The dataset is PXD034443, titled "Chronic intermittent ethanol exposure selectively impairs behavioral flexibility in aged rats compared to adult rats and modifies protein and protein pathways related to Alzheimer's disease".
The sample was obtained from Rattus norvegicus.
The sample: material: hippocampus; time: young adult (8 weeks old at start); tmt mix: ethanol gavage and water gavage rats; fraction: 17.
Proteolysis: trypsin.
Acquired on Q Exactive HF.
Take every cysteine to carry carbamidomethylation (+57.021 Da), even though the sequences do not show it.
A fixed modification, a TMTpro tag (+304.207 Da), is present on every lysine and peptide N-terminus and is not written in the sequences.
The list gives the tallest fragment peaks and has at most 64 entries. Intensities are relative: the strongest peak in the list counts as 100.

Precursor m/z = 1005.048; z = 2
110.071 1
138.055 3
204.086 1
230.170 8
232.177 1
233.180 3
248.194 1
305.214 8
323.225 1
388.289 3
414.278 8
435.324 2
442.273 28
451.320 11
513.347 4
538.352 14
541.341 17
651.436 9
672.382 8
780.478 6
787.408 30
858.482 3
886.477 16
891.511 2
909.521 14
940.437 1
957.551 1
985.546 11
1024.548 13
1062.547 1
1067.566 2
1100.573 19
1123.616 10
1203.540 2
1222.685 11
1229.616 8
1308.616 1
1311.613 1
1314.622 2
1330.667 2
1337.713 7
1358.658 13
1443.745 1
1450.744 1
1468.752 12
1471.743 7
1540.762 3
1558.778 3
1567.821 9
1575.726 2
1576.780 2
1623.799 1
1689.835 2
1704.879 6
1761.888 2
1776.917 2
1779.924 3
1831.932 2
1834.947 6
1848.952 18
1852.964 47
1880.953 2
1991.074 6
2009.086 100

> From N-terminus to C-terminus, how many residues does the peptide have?
Peptide length = 12 residues.

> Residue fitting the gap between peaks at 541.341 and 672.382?
For a gap of 131.041, the match is methionine (M), with residue mass 131.040.

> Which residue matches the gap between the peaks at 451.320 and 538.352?
gap=87.032; residue=serine (S); residue mass=87.032

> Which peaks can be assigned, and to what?
110.071: H immonium, 305.214: cleaved tag, 414.278: a1, 442.273: b1, 451.320: y1, 513.347: a2, 538.352: y2, 541.341: b2, 651.436: y3, 672.382: b3, 780.478: y4, 787.408: b4, 858.482: a5, 886.477: b5, 891.511: y5-H2O, 909.521: y5, 957.551: a6, 985.546: b6, 1024.548: y6, 1100.573: b7, 1123.616: y7, 1222.685: y8, 1229.616: b8, 1330.667: a9, 1337.713: y9, 1358.658: b9, 1443.745: a10, 1450.744: y10-H2O, 1468.752: y10, 1471.743: b10, 1540.762: b11-H2O, 1558.778: b11, 1567.821: y11, 2009.086: p

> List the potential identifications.
HVMDVVDEELSK
Match probability: 99%
Competing matches: none found